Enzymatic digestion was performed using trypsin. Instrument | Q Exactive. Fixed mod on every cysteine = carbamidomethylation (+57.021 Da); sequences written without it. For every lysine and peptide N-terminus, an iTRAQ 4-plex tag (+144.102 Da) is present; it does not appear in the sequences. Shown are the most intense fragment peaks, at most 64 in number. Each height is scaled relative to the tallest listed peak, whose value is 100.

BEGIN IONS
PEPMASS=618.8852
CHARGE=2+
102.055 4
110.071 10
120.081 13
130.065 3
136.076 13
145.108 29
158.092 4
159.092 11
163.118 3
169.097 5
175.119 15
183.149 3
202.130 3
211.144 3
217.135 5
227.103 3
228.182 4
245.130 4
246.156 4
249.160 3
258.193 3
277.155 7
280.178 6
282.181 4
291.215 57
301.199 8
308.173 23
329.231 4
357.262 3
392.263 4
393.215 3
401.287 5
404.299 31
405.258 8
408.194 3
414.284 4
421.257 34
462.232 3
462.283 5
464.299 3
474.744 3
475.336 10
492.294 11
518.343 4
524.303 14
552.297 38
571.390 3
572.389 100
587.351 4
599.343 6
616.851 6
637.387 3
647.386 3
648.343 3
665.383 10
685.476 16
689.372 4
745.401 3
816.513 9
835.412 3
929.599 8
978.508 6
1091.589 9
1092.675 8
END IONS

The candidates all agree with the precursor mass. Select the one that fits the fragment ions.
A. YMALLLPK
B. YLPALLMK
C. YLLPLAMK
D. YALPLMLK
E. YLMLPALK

E, sequence YLMLPALK. Match counts for b and y ions: 3 for A, 5 for B, 5 for C, 5 for D and 11 for E.

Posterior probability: 99%
Peaks accounted for: 136.076 -> Imm-Y | 145.108 -> whole tag | 169.097 -> int. PA | 183.149 -> int. LP-CO | 211.144 -> int. LP | 217.135 -> int. LM-CO | 245.130 -> int. LM | 280.178 -> a1 | 282.181 -> int. LPA | 291.215 -> y1 | 308.173 -> b1 | 404.299 -> y2 | 421.257 -> b2 | 475.336 -> y3 | 524.303 -> a3 | 552.297 -> b3 | 572.389 -> y4 | 637.387 -> a4 | 665.383 -> b4 | 685.476 -> y5 | 816.513 -> y6 | 929.599 -> y7